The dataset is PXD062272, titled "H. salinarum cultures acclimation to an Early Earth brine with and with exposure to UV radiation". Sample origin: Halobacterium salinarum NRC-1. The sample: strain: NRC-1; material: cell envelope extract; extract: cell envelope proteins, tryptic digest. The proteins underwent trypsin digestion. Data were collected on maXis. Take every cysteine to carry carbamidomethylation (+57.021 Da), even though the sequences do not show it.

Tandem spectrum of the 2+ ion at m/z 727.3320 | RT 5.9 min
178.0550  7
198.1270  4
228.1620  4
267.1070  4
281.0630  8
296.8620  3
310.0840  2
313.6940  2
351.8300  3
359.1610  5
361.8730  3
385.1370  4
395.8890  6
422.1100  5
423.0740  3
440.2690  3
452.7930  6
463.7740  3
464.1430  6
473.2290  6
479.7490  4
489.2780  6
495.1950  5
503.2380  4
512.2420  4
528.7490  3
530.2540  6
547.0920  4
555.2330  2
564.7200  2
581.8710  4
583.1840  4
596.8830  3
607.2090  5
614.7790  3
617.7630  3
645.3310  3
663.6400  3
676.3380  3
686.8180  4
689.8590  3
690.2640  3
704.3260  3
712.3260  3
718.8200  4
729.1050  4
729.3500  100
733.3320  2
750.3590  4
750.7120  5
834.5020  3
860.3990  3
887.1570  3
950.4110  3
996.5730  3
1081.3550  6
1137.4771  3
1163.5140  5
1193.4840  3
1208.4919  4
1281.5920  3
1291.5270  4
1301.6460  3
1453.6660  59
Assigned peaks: 473.2290 -> y4, 530.2540 -> y5 +G, 950.4110 -> y9, 704.3260 -> b6, 359.1610 -> y3-17, 512.2420 -> y5-18, 1208.4919 -> y11-18, 676.3380 -> a6, 718.8200 -> p-17^2, 1453.6660 -> p
ID: KVM(+15.99)EEAGYGPDNK 90%
Modified residues: oxidation on M3
Elemental formula: C61H96N16O23S
Monoisotopic mass: 1452.6555 Da
Backbone bonds with an ion: 4 of 12
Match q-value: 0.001
Neutral mass: 1452.649 Da
Stretches of unproven order: K1-E4, E5-A6, G7-Y8, P10-K13